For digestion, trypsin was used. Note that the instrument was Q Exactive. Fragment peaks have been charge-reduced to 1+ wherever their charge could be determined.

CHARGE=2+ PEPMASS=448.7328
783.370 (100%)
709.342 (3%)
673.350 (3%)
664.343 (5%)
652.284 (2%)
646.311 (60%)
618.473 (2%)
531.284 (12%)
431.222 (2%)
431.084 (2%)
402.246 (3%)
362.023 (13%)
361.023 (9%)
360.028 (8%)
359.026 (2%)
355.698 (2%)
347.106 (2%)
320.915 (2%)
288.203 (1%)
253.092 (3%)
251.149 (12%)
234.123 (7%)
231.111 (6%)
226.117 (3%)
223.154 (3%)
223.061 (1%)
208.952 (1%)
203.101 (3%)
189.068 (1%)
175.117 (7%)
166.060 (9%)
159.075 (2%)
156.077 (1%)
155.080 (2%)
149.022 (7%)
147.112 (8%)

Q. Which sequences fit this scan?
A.
1) IHDENLR - 0.99

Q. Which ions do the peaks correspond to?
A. y1 (175.117); a2 (223.154); b2 (251.149); int. HD (253.092); y2 (288.203); y3 (402.246); y4 (531.284); y5 (646.311); y6 (783.370)